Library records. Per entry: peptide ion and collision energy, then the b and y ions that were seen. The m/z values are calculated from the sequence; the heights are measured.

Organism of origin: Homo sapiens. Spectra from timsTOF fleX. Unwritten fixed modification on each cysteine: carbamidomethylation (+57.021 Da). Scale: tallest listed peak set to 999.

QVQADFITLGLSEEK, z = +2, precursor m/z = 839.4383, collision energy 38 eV
542.257	999	b5+
802.409	126	b7+
876.467	735	y8+
903.457	172	b8+
989.551	390	y9+
1016.541	287	b9+
1073.563	425	b10+
1136.620	494	y10+
1186.647	115	b11+
1273.679	149	b12+

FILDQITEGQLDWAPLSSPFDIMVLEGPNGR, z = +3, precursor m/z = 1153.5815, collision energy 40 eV
866.440	666	y16++
950.485	530	y18++
960.504	259	b8+
972.493	296	y9+
1085.577	654	y10+
1101.038	999	y20++
1145.584	555	b10+

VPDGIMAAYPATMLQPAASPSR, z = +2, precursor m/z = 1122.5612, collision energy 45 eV
813.421	100	y8+
918.439	999	b9+
926.505	270	y9+
1015.492	470	b10+
1057.546	290	y10+
1158.594	230	y11+
1326.683	120	y13+

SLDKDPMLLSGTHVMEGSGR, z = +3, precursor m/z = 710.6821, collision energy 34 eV
559.272	100	b5+
735.345	370	y7+
786.387	330	y15++
787.365	519	b7+
872.404	380	y8+
877.926	999	b16++
900.450	110	b8+
907.948	599	y17++
965.461	629	y18++
973.452	120	y9+
1013.534	460	b9+
1030.474	300	y10+
1117.505	340	y11+
1230.590	250	y12+